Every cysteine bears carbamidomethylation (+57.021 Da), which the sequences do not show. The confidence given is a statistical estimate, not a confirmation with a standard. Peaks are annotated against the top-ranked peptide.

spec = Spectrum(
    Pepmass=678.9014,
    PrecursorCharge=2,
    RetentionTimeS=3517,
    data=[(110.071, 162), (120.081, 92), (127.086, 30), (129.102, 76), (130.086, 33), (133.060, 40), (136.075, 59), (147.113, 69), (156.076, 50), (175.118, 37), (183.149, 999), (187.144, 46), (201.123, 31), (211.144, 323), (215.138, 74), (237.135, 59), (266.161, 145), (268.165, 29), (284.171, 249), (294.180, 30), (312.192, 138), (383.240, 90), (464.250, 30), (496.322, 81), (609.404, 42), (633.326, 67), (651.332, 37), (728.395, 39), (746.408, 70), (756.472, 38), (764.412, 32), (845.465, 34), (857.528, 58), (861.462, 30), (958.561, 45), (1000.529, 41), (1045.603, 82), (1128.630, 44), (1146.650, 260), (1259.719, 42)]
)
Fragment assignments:
110.071	immonium H
120.081	immonium F
129.102	y1-H2O+
130.086	y1-NH3+
147.113	y1+
183.149	a2+
187.144	int IT-CO
211.144	b2+
215.138	int IT
237.135	int VH
266.161	y2-H2O+
284.171	y2+
294.180	b3-H2O+
312.192	b3+
383.240	y3+
496.322	y4+
609.404	y5+
756.472	y6+
857.528	y7+
861.462	b8+
958.561	y8+
1045.603	y9+
1128.630	y10-H2O+
1146.650	y10+
1259.719	y11+
Proposed peptides:
1. PITSTTFILVHK: confident
Modified residues: none; Elemental formula: C64H105N15O17; Mass error: +5.1 ppm; Share of listed intensity explained: 84%; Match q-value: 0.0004; Measured neutral mass: 1355.788 Da; Order taken from the database: none

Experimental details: Enzyme used for proteolysis: trypsin. Acquisition details: instrument Q Exactive, fragmentation HCD.